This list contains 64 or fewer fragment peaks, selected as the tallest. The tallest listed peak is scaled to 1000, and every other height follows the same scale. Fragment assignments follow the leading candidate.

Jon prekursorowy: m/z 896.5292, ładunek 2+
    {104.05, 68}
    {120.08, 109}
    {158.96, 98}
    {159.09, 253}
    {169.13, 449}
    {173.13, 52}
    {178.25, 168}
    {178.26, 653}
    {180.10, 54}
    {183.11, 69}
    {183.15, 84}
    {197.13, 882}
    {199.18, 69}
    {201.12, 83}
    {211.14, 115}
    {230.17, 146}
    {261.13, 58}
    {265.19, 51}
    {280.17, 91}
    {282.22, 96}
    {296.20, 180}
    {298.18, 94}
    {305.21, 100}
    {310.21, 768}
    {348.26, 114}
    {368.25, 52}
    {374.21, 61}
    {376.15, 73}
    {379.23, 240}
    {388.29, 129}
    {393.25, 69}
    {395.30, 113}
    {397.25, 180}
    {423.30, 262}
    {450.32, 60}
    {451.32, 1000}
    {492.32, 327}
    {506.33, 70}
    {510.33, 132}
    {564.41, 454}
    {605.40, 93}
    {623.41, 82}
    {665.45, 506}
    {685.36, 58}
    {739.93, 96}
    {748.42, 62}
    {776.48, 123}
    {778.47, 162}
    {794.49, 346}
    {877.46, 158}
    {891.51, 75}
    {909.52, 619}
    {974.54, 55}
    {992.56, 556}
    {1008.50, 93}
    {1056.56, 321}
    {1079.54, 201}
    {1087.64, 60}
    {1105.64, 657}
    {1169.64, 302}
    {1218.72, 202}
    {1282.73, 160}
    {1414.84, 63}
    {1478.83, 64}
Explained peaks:
* 104.05 = Imm-M
* 173.13 = a2
* 183.11 = b2-H2O
* 201.12 = b2
* 280.17 = internal SLP-H2O
* 296.20 = b3-H2O
* 298.18 = internal SLP
* 305.21 = intact tag
* 310.21 = internal LPV
* 374.21 = internal ILM[Oxidation]
* 376.15 = internal LM[Oxidation]D
* 393.25 = b4-H2O
* 397.25 = internal SLPV
* 423.30 = internal LPVI
* 451.32 = y1
* 492.32 = b5-H2O
* 510.33 = b5
* 564.41 = y2
* 605.40 = b6-H2O
* 623.41 = b6
* 665.45 = y3
* 685.36 = internal PVILM[Oxidation]D
* 739.93 = y10²⁺
* 776.48 = y4-H2O
* 794.49 = y4
* 891.51 = y5-H2O
* 909.52 = y5
* 992.56 = y6-CH4SO
* 1056.56 = y6
* 1105.64 = y7-CH4SO
* 1169.64 = y7
* 1218.72 = y8-CH4SO
* 1282.73 = y8
Possible sequences:
  ISLPVILM[Oxidation]DETLK[TMTpro], probability 0.99
Chemical formula: C75[13C]7H143N15[15N]2O24S; Calculated monoisotopic mass: 1791.0388 Da; Error: +2.8 ppm; Backbone bonds with an ion: 10 of 12; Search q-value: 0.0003; Source protein: Sarcoplasmic/endoplasmic reticulum calcium ATPase 2 (Atp2a2, O55143); Residues: 972-984; Protein's organism: Mus musculus; Neutral mass: 1791.044 Da

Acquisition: Organism of origin: Mus musculus. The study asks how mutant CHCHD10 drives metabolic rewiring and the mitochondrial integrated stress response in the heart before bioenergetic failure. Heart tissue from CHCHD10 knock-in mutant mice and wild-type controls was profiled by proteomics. Conditions of this sample: material: heart. Proteins were digested with trypsin. Acquired on Orbitrap Fusion Lumos with HCD.